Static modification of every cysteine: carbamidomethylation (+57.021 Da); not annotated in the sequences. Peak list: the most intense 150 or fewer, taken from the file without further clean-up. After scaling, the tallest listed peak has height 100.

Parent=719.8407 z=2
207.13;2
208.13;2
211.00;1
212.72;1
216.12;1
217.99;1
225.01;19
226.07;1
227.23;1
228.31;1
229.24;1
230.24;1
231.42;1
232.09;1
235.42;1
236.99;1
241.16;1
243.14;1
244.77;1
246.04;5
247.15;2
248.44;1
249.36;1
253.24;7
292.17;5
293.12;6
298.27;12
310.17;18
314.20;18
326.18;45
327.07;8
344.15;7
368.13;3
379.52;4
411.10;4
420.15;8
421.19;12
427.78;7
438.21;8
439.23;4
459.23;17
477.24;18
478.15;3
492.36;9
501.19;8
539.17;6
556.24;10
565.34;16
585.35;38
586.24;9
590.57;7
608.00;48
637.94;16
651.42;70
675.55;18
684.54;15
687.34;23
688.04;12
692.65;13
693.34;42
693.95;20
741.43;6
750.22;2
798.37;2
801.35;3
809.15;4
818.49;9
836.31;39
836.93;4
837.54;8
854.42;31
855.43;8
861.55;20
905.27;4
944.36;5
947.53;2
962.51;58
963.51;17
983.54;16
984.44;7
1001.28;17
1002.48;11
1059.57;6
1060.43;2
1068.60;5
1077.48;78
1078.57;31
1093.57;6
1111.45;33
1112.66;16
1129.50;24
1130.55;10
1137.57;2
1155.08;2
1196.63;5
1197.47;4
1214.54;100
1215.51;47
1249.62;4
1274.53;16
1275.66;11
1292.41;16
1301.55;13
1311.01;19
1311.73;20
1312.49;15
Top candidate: HSHDTYIFQYK - 99%
Chemical formula: C67H91N17O19
Theoretical neutral mass: 1437.6677 Da
Precursor mass error: -0.6 ppm
Intensity explained: 62%
Bonds covered: 9 of 10
Source protein: ICEBs1 integrase (int, P96629)
Fragment matches:
y2 310.17
y3 438.21
y4 585.35
y6 861.55
y7 962.51
y8 1077.48
y8++ 539.17
y9 1214.54
y9++ 608.00
y10 1301.55
y10++ 651.42
b2 225.01
b4 477.24
b6 741.43
b7 854.42
b8++ 501.19
b9 1129.50
b9++ 565.34
y2-H2O 292.17
y2-NH3 293.12
y3-H2O 420.15
y3-NH3 421.19
y8-H2O 1059.57
y9-H2O 1196.63
b2-H2O 207.13
b3-H2O 344.15
b4-H2O 459.23
b7-H2O 836.31
b9-H2O 1111.45
b10-H2O 1274.53
b4 isotope 478.15
y4 isotope 586.24
b7 isotope 855.43
y7 isotope 963.51
y8 isotope 1078.57
b9 isotope 1130.55
y9 isotope 1215.51
b10-H2O isotope 1275.66

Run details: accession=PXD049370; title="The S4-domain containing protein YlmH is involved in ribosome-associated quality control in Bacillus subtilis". Source species: Bacillus subtilis subsp. subtilis str. 168. Recorded for this sample: strain: 168; material: cells; medium: LB; extract: anti-FLAG affinity pull-down, in-gel tryptic digest. The digest was prepared with trypsin. Source instrument: Q Exactive Plus. Fragments were measured at unit resolution, so match them within 0.5 m/z.